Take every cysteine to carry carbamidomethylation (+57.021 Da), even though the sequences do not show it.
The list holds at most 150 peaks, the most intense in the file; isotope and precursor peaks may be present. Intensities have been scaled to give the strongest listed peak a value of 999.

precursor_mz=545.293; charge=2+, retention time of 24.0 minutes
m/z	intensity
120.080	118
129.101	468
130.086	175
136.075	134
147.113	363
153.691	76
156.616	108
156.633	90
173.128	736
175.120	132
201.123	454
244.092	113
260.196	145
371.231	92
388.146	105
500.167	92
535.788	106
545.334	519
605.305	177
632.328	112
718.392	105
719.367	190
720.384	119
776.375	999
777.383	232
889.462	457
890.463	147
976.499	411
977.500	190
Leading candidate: ISIGSNEEIK
Chance of being right: 0.99
Alternatives: -
Elemental formula: C46H80N12O18
Calculated mass: 1088.5714 Da
Bond coverage: 7 of 9
Precursor neutral mass: 1088.571 Da
Order taken from the database: N6-E8
Peak assignments:
y1	147.113
y2	260.196
y5	632.328
y6	719.367
y7	776.375
y8	889.462
y9	976.499
b2	201.123
b4	371.231
y1-H2O	129.101
y1-NH3	130.086
a2	173.128
int. NE	244.092
int. GSNE	388.146
y7 isotope	777.383
y8 isotope	890.463
y9 isotope	977.500

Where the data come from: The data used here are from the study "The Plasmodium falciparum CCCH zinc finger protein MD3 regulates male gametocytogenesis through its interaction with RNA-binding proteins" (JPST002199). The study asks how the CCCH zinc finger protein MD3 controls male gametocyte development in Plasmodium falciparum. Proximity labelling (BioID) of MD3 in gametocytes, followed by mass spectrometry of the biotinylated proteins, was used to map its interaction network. Sample conditions: organism: Plasmodium falciparum. The proteins were cleaved with trypsin. Fragmentation by HCD.